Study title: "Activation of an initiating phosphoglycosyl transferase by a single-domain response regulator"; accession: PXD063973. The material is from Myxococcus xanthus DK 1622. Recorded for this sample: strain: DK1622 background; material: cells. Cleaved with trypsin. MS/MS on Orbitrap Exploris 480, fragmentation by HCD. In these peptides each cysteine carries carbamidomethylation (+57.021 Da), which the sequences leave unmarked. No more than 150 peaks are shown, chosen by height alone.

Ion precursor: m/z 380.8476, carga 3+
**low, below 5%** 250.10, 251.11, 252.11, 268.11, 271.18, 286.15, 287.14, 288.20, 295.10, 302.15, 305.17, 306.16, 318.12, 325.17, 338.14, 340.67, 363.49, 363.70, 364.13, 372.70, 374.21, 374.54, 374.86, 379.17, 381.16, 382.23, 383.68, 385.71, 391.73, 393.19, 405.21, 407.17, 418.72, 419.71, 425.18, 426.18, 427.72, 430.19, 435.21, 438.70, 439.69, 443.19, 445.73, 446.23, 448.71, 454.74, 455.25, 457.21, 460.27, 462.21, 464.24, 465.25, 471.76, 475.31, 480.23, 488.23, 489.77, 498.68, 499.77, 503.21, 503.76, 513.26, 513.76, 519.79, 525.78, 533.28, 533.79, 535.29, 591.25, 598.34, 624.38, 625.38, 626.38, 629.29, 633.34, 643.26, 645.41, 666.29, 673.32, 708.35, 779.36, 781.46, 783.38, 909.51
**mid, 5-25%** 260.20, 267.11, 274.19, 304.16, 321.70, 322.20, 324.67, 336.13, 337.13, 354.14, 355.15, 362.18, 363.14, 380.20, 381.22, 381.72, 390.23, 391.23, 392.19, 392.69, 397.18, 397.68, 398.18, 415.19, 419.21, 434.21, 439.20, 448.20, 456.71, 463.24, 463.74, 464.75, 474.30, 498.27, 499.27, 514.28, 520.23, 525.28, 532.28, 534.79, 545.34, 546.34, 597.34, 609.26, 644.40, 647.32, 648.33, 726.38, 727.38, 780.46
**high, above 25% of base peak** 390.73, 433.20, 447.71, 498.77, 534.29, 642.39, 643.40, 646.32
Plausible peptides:
1. DLEHNVEER 0.99
Elemental formula: C46H73N15O19; Calculated monoisotopic mass: 1139.5207 Da; Error: +0.2 ppm; Share of listed intensity explained: 22%; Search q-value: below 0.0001; Organism: Myxococcus xanthus
Annotated peaks:
ion	m/z
y2-H2O	286.15
y2-NH3	287.14
y2	304.16
y2 isotope	305.17
y6-NH3++	383.68
y6++	392.19
y6++ isotope	392.69
y6++ 2nd isotope	393.19
y3-H2O	415.19
y3	433.20
y3 isotope	434.21
y3 2nd isotope	435.21
y7-H2O++	447.71
y7-H2O++ isotope	448.20
y7-H2O++ 2nd isotope	448.71
y7++	456.71
y7++ isotope	457.21
y8++	513.26
y8++ isotope	513.76
y4	532.28
y4 isotope	533.28
b5-H2O	591.25
b5	609.26
y5-NH3	629.29
y5	646.32
y5 isotope	647.32